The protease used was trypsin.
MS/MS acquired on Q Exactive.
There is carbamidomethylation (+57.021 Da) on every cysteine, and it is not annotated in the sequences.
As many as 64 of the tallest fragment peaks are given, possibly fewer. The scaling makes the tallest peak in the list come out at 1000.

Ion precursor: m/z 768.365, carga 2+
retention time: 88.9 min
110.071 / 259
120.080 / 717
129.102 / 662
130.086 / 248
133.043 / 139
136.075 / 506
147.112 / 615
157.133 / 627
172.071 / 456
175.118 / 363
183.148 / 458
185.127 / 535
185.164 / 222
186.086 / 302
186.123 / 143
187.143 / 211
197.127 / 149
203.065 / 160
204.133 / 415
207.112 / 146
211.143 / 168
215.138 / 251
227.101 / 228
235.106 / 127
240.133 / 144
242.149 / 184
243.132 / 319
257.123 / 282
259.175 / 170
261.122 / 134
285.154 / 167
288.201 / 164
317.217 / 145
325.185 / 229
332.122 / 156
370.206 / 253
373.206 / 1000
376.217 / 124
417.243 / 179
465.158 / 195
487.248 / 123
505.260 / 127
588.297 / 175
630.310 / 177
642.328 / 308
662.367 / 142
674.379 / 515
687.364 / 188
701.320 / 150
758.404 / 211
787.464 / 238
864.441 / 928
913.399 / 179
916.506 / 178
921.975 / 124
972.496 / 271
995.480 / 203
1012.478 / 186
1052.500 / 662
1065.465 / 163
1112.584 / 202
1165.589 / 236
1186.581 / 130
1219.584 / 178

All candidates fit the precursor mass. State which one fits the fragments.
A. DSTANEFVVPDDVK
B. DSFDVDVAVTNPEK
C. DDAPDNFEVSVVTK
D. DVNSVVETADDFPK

B, which is DSFDVDVAVTNPEK.

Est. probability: 99%
Ions assigned: 147.11 (y1), 373.21 (y3), 487.25 (y4), 588.30 (y5), 687.36 (y6), 758.40 (y7), 972.50 (y9), 1186.58 (y11), 203.07 (b2), 465.16 (b4), 129.10 (y1-H2O), 130.09 (y1-NH3), 332.12 (b3-H2O), 120.08 (Imm-F)
Probable second peptide in the scan: LAGQLGMPYVEASAK (2+), giving 185.13 (b2), 242.15 (b3), 370.21 (b4), 376.22 (y4), 505.26 (y5), 864.44 (y8), 995.48 (y9), 1052.50 (y10), 1165.59 (y11)